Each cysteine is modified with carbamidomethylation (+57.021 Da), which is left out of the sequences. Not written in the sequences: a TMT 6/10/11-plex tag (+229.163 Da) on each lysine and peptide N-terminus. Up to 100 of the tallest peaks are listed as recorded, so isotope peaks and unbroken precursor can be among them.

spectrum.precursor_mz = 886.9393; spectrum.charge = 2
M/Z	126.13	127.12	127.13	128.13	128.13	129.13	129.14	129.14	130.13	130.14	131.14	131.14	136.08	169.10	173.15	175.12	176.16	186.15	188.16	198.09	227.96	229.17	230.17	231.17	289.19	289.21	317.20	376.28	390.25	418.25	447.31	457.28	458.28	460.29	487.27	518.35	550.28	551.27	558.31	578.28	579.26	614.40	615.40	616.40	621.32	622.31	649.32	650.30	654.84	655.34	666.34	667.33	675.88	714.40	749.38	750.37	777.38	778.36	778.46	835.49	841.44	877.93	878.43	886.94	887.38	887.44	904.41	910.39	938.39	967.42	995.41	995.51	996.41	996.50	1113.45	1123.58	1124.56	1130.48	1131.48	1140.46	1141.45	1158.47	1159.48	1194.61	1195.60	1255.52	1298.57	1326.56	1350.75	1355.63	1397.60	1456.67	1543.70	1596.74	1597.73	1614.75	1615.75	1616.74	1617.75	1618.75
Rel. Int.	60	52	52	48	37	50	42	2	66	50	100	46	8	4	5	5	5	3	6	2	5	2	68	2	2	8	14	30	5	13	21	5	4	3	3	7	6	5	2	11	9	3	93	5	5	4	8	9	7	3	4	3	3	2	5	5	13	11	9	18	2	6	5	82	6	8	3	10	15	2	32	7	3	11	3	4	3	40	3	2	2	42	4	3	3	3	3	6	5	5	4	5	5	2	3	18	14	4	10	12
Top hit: STCAQ[+0.9840]CGYPAAK, 98%
Mods: deamidation on Q5; Molecular formula: C69[13C]8H123N17[15N]2O24S2; Theoretical neutral mass: 1771.8639 Da; Error: +0.1 ppm; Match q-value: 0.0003; Neutral mass: 1771.864 Da; Order not fixed by the main ion series: none
Interpreted peaks: 376.28 y1+, 447.31 y2+, 518.35 y3+, 615.40 y4+, 778.46 y5+, 835.49 y6+, 995.51 y7+, 1124.56 y8+, 1195.60 y9+, 1355.63 y10+, 1456.67 y11+, 317.20 b1+, 418.25 b2+, 578.28 b3+, 649.32 b4+, 778.36 b5+, 938.39 b6+, 995.41 b7+, 1158.47 b8+, 1255.52 b9+, 1326.56 b10+, 1397.60 b11+, 1140.46 b8-H2O+, 1141.45 b8-NH3+, 289.21 a1+, 390.25 a2+, 550.28 a3+, 621.32 a4+, 750.37 a5+, 910.39 a6+, 967.42 a7+, 1130.48 a8+, 1298.57 a10+, 877.93 p-H2O++, 886.94 p++, 169.10 internal PA, 136.08 immonium Y, 230.17 whole tag, 126.13 tag reporter, 127.12 tag reporter, 127.13 tag reporter, 128.13 tag reporter, 128.13 tag reporter, 129.13 tag reporter, 129.14 tag reporter, 129.14 tag reporter, 130.13 tag reporter, 130.14 tag reporter, 131.14 tag reporter, 131.14 tag reporter, 231.17 whole tag isotope, 616.40 y4+ isotope, 878.43 p-H2O++ isotope, 887.44 p++ isotope, 996.41 b7+ isotope, 1131.48 a8+ isotope, 1159.48 b8+ isotope

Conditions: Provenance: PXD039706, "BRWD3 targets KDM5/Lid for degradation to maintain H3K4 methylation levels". Source species: Drosophila melanogaster. The proteins underwent trypsin digestion. The fragmentation method was HCD, and the measurements were made on Orbitrap Fusion.